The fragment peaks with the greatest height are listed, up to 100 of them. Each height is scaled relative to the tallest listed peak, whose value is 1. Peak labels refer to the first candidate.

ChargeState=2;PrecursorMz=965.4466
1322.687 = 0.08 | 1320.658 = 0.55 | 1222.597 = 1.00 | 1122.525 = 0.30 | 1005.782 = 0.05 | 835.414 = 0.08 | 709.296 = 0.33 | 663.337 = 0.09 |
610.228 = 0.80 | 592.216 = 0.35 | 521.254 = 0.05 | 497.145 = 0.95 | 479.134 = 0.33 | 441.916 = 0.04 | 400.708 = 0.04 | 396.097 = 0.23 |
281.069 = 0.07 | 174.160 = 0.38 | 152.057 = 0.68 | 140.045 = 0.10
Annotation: b2+ (281.069) | b3+ (396.097) | b4-H2O+ (479.134) | b4+ (497.145) | y5+ (521.254) | b5-H2O+ (592.216) | b5+ (610.228) | y7+ (663.337) | b6+ (709.296) | y9+ (835.414) | y12+ (1122.525) | y14+ (1320.658)
Likeliest peptide: C[Pyro-carbamidomethyl]HDTLVVDTATAAATSGEK - 0.75
Measured neutral mass: 1928.879 Da

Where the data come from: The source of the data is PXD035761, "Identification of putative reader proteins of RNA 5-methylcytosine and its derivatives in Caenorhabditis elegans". The sample was sourced from Caenorhabditis elegans. The sample: material: whole worm lysate, RNA bait pulldown; time: gravid adult; medium: NGM plates with E. coli HB101. Enzymatic digestion was performed using trypsin. Acquisition instrument: Q Exactive. The peak lists were processed by MaxQuant, which moves fragments of known charge to their 1+ m/z.